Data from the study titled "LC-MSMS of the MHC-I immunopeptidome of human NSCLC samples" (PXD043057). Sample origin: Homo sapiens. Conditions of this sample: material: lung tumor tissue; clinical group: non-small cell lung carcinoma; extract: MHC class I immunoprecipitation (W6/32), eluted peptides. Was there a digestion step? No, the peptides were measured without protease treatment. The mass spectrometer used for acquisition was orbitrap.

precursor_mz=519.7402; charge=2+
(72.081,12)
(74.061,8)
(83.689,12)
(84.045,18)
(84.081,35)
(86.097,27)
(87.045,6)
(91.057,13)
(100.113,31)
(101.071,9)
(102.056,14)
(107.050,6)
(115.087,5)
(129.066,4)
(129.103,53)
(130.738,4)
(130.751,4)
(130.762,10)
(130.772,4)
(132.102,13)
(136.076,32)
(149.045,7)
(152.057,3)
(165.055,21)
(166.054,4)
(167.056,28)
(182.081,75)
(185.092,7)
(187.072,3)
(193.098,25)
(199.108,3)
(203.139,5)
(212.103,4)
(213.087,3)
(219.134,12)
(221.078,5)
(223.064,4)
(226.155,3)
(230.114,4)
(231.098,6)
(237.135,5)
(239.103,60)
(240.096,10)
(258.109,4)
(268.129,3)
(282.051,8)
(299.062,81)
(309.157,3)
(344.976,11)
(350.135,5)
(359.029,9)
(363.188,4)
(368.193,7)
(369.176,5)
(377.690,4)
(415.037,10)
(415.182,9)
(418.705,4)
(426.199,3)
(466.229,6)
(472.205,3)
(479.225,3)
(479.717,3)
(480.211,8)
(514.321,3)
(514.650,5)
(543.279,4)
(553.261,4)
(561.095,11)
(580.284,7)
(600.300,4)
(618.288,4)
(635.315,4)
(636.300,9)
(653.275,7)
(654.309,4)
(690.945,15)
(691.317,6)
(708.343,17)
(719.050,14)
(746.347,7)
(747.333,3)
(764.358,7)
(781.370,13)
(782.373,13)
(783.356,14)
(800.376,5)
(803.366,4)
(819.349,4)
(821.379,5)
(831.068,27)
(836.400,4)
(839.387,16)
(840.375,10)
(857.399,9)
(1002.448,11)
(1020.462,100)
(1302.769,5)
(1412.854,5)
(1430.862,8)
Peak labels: 74.061 = imm. T, 84.045 = imm. E-H2O, 84.081 = imm. K-NH3, 101.071 = a(1)+, 102.056 = imm. E, 136.076 = imm. Y, 182.081 = y(1)+, 230.114 = a(2)+, 239.103 = y(2)+, 240.096 = b(2)-H2O+, 258.109 = b(2)+, 350.135 = y(3)-H2O+, 368.193 = b(3)-H2O+, 369.176 = b(3)-NH3+, 415.182 = int(PSTE), 466.229 = b(4)-NH3+, 472.205 = int(PSTEG), 553.261 = b(5)-NH3+, 653.275 = y(6)+, 654.309 = b(6)-NH3+, 764.358 = y(7)-NH3+, 781.370 = y(7)+, 782.373 = b(7)-H2O+, 783.356 = b(7)-NH3+, 800.376 = b(7)+, 839.387 = b(8)-H2O+, 840.375 = b(8)-NH3+, 857.399 = b(8)+
Rank 1: QEKPSTEGY (almost certain, 99%)
Mods: none | Matched intensity: 34% | Bonds covered: 4 of 8 | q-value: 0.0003 | From protein: Protein Abitram (ABITRAM, Q9NX38) | Position in protein: 134-142 | Species: Homo sapiens | Neutral mass: 1037.466 Da | Residues the ladder does not order: Q1-E2, P4-E7